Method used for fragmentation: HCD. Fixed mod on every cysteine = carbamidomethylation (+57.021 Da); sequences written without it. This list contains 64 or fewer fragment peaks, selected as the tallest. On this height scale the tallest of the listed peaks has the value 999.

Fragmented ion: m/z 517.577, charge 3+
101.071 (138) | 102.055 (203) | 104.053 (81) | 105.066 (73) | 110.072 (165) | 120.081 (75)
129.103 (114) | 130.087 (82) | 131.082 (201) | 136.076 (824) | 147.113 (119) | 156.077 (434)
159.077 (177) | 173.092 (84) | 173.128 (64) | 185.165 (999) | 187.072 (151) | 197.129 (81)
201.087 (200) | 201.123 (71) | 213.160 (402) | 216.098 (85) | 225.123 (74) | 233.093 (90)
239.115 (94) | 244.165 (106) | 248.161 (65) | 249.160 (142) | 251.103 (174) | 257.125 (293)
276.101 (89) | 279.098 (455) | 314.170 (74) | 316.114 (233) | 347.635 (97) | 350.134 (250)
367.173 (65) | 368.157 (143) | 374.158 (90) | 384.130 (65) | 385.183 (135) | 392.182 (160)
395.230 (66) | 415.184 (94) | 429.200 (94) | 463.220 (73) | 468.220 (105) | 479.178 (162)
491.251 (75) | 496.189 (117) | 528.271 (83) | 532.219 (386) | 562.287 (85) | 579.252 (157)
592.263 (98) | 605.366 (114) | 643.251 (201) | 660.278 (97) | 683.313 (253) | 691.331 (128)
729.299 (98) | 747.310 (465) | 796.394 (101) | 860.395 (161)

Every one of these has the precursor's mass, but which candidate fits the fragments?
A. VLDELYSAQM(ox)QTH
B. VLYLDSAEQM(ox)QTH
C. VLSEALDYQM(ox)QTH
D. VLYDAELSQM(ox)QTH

VLYDAELSQM(ox)QTH (D). Count the b and y ions that match: 6 for A, 6 for B, 6 for C and 12 for D.

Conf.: 99%
Labelled peaks: {"156.077": "y1", "257.125": "y2", "385.183": "y3", "532.219": "y4", "660.278": "y5", "747.310": "y6", "374.158": "y6^2+", "860.395": "y7", "213.160": "b2", "491.251": "b4", "562.287": "b5", "691.331": "b6", "239.115": "y2-18", "367.173": "y3-18", "368.157": "y3-17", "468.220": "y4-64", "643.251": "y5-17", "683.313": "y6-64", "729.299": "y6-18", "796.394": "y7-64", "579.252": "y10-18^2+", "185.165": "a2", "159.077": "int DA-28", "173.092": "int AE-28", "173.128": "int LS-28", "187.072": "int DA", "201.087": "int AE", "201.123": "int LS", "216.098": "int SQ", "251.103": "int YD-28", "276.101": "int QM(ox)", "279.098": "int YD", "314.170": "int AEL", "316.114": "int DAE", "350.134": "int YDA", "392.182": "int LYD", "429.200": "int DAEL", "463.220": "int LYDA", "479.178": "int YDAE", "101.071": "Imm-Q", "102.055": "Imm-E", "104.053": "Imm-M", "110.072": "Imm-H", "136.076": "Imm-Y"}